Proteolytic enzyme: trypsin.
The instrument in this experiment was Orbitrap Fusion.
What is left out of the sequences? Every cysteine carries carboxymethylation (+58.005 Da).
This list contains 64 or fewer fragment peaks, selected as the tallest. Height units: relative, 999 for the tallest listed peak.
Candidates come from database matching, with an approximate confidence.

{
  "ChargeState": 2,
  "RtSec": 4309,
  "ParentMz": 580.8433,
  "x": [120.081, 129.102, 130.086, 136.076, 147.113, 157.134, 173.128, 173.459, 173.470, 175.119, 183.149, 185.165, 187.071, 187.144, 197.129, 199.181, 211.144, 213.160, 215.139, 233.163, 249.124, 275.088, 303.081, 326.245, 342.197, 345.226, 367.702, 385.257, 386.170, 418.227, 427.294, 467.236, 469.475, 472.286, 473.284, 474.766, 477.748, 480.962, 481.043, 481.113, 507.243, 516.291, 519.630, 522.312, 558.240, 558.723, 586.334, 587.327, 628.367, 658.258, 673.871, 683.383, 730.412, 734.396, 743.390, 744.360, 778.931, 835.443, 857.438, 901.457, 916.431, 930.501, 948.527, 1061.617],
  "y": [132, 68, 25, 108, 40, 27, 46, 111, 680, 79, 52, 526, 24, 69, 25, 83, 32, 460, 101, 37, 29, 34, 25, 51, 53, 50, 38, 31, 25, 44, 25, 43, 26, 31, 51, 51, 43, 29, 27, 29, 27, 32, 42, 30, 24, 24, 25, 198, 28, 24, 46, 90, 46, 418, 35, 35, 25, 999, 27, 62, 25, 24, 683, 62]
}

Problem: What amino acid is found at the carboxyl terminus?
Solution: Arginine [R].

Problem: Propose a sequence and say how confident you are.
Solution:
- VLITFNQGLR [99%]

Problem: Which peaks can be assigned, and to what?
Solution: 120.081 [immonium F], 175.119 [y1], 185.165 [a2], 187.144 [int(IT-CO)], 197.129 [int(IT-H2O)], 213.160 [b2], 215.139 [int(IT)], 249.124 [int(TF)], 326.245 [b3], 345.226 [y3], 367.702 [y6 2+], 418.227 [y7 2+], 427.294 [b4], 473.284 [y4], 474.766 [y8 2+], 587.327 [y5], 734.396 [y6], 835.443 [y7], 948.527 [y8], 1061.617 [y9]

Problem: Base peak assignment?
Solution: The annotation at m/z 835.443 is y7, which stands for the last 7 residues (TFNQGLR), charge 1+.

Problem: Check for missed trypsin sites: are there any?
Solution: None were missed.

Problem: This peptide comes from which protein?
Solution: Acetyl-coenzyme A synthetase (ACSS1, A0A4X1V6Y3), residues 199 to 208 (shared; other genes: 7).